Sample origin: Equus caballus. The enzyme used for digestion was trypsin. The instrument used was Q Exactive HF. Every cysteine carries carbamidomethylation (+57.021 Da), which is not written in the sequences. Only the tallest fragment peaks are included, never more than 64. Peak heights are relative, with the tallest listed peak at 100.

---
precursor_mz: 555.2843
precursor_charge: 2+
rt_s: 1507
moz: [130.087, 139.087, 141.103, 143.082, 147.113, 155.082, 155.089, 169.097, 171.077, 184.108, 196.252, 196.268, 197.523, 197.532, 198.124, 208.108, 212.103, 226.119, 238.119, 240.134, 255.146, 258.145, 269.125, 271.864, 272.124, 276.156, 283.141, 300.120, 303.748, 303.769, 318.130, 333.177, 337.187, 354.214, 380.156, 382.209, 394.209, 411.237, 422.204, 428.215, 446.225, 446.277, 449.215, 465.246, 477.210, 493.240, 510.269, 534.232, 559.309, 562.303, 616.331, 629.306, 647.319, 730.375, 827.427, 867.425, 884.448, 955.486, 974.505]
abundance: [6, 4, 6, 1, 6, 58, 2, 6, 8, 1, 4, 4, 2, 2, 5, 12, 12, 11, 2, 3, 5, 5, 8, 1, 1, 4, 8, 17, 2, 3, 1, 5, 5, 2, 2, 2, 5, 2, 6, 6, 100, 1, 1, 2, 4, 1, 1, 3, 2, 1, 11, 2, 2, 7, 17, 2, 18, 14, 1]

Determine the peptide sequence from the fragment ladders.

A neutral mass of 1108.554 Da follows from the precursor at m/z 555.2843 with charge 2+.

Beginning at water plus a proton (19.018), read the y ions from the C-terminus:
y1 147.113: +128.095 = K
y2 276.156: +129.043 = E
y3 333.177: +57.021 = G
y4 446.225: +113.048 = P(+15.99)
y5 559.309: +113.084 = L/I
y6 616.331: +57.022 = G
y7 730.375: +114.044 = N
y8 827.427: +97.052 = P
y9 884.448: +57.021 = G
y10 955.486: +71.038 = A
Step from the last y ion to MH+: 154.08 = a gap, perhaps G + P

The b ions, taken from the N-terminus, build up from a proton (1.007):
b2 155.082: +154.075 = a gap, perhaps G + P
b3 226.119: +71.037 = A
b4 283.141: +57.022 = G

Sequence with mass gaps: <154.075>AGPNGLP[Oxidation]GEK. L is written for L/I.

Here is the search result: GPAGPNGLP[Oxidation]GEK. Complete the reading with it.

GP accounts for the 154.075 gap (calc. 154.074).
Calculated mass 1108.551 Da; observed 1108.554 Da.

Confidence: probable
Annotated peaks: 130.087 (y1-NH3) | 141.103 (int. PA-CO) | 143.082 (int. P[Oxidation]G-CO) | 147.113 (y1) | 155.082 (b2) | 169.097 (int. PA) | 171.077 (int. P[Oxidation]G) | 184.108 (int. PN-CO) | 198.124 (a3) | 208.108 (b3-H2O) | 212.103 (int. PN) | 226.119 (b3) | 255.146 (a4) | 258.145 (y2-H2O) | 269.125 (int. GPN) | 276.156 (y2) | 283.141 (b4) | 300.120 (int. P[Oxidation]GE) | 333.177 (y3) | 382.209 (int. PNGL) | 428.215 (y4-H2O) | 446.225 (y4) | 477.210 (b6-NH3) | 534.232 (b7-NH3) | 559.309 (y5) | 616.331 (y6) | 647.319 (b8-NH3) | 730.375 (y7) | 827.427 (y8) | 867.425 (y9-NH3) | 884.448 (y9) | 955.486 (y10)